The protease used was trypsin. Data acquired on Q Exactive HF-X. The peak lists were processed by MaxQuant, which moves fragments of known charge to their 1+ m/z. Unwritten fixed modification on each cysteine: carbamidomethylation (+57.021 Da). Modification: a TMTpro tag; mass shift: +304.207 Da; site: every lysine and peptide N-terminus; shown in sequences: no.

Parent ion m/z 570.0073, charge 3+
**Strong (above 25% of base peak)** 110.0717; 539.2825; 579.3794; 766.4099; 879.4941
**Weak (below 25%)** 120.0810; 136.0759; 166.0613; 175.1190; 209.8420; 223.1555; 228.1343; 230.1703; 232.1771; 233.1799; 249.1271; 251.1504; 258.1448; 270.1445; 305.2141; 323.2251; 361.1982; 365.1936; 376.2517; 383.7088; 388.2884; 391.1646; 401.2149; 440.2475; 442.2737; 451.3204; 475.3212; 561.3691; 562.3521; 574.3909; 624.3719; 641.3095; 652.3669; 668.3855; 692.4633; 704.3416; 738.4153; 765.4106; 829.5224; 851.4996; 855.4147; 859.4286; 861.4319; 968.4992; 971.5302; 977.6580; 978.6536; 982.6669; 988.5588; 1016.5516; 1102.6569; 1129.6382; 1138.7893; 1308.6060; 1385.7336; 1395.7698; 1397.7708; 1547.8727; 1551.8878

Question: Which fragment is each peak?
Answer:
- y1, 451.3204
- y2, 579.3794
- y3, 692.4633
- y4, 829.5224
- b4, 766.4099
- b5, 879.4941
- b6, 1016.5516
- b7, 1129.6382
- y2-H2O, 561.3691
- y2-NH3, 562.3521
- a4, 738.4153
- a5, 851.4996
- a6, 988.5588
- int(LH-CO), 223.1555
- int(LH), 251.1504
- imm. H, 110.0717
- tag ion, 305.2141

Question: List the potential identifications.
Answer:
1. ICTSLHIQK 99%

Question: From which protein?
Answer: Structural maintenance of chromosomes protein 5 (SMC5, Q8IY18), residues 759 to 767.

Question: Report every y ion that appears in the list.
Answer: y1, y2, y3 and y4.

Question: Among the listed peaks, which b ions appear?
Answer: b4, b5, b6 and b7.